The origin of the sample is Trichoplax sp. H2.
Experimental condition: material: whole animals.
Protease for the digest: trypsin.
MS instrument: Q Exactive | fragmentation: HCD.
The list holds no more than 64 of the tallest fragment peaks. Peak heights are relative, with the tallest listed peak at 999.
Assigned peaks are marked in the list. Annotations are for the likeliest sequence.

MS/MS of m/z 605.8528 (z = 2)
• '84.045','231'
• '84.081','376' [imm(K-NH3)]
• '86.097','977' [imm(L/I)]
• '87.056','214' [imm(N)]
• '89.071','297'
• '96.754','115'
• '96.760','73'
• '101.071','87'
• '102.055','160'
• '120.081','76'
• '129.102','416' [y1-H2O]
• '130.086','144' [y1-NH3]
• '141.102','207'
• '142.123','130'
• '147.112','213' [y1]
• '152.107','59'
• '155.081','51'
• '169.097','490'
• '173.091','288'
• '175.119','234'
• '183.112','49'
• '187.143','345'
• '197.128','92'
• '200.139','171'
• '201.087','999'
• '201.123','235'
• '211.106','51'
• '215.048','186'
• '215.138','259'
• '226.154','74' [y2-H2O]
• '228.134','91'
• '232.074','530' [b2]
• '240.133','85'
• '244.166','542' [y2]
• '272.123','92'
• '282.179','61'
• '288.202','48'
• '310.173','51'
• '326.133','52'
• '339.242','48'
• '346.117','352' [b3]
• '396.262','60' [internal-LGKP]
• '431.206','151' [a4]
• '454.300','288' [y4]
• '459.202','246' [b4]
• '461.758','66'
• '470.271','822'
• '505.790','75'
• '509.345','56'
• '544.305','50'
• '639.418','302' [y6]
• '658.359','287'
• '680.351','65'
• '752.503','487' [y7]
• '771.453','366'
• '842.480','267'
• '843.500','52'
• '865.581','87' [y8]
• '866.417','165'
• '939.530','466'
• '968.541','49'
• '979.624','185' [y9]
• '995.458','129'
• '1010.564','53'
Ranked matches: {"AC[Carbamidomethyl]NILGKPLPK": "99%"}
Formula: C54H95N15O14S
Mass error: +0.6 ppm
Matched intensity: 40%
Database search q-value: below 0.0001
Neutral mass: 1209.691 Da
Order not fixed by the main ion series: A1-C2, G6-K7, P8-L9